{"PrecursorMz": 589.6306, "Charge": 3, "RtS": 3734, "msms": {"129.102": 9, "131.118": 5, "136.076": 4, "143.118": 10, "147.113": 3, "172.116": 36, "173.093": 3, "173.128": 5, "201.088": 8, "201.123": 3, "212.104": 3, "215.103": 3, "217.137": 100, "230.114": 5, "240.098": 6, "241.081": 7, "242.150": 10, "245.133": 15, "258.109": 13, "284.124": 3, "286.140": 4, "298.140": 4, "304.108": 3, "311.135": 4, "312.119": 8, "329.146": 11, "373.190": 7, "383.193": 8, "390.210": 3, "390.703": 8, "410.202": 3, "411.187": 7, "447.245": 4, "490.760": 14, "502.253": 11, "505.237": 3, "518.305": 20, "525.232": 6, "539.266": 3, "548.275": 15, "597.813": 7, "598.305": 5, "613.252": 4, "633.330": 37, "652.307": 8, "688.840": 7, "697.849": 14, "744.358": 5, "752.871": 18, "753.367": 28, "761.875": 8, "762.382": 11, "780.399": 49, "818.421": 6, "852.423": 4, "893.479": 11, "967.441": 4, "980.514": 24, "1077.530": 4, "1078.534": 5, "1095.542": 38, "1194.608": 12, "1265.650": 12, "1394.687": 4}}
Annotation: 129.102: y1-H2O, 147.113: y1, 173.093: int EA-CO, 173.128: int SL-CO, 201.088: int EA, 201.123: int SL, 215.103: int VD, 217.137: a2, 230.114: int QE-CO, 240.098: int QE-H2O, 242.150: int LQ, 245.133: b2, 258.109: int QE, 286.140: int AVD, 311.135: int QEA-H2O, 329.146: int QEA, 373.190: b3, 390.703: y6++, 447.245: y7++, 490.760: y8++, 518.305: y4, 539.266: y9-H2O++, 548.275: y9++, 597.813: y10++, 633.330: y5, 688.840: y12-H2O++, 697.849: y12++, 752.871: y13-H2O++, 753.367: y13-NH3++, 761.875: y13++, 762.382: y6-H2O, 780.399: y6, 818.421: y14++, 893.479: y7, 980.514: y8, 1077.530: y9-H2O, 1095.542: y9, 1194.608: y10, 1265.650: y11, 1394.687: y12
Hits:
  MLQEAVDSLFDNTRK: 99%
Molecular formula: C75H123N21O26S | Neutral mass: 1765.870 Da

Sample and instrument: Sample source (organism): Maribacter sp. MAR_2009_72. Recorded for this sample: strain: MAR_2009_72 (DSM 29384); material: cells; medium: HaHa_100V with 0.3 g/L casamino acids; treatment: galactose; dose: 2 g/L; time: harvest at OD600 0.25. enzyme=trypsin. Setup: Q Exactive HF, HCD.